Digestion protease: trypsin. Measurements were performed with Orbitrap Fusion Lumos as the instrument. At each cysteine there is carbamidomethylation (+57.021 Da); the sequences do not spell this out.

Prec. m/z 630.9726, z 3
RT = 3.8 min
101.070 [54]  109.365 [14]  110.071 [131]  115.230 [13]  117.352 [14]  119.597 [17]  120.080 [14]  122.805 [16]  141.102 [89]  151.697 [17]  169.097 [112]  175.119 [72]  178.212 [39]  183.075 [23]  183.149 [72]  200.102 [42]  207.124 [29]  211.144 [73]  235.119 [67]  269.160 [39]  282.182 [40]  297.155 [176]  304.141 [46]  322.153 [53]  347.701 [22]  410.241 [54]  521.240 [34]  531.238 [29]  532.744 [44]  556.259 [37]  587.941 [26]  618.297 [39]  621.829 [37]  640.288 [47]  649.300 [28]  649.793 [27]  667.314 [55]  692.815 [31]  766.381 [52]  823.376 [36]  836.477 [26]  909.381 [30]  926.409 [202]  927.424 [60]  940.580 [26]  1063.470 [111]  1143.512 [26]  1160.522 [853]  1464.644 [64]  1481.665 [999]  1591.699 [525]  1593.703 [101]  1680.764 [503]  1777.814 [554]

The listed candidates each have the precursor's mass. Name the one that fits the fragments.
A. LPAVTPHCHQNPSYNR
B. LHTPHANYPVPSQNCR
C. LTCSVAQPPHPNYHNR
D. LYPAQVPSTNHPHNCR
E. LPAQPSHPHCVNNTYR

E fits best.

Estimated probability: 99%
Matched peaks:
  101.070 Imm-Q
  110.071 Imm-H
  141.102 int PA-28
  169.097 int PA
  175.119 y1
  183.149 a2
  200.102 int AQ
  207.124 int HP-28
  211.144 b2
  235.119 int HP
  282.182 b3
  297.155 int PAQ
  304.141 int PSH-18
  322.153 int PSH
  410.241 b4
  556.259 int PSHPH
  618.297 int PAQPSH
  640.288 y10-18(2+)
  649.300 y10(2+)
  667.314 y5
  692.815 y11(2+)
  766.381 y6
  909.381 y7-17
  926.409 y7
  1063.470 y8
  1143.512 y9-17
  1160.522 y9
  1464.644 y12-17
  1481.665 y12
  1591.699 y13-18
  1680.764 y14
  1777.814 y15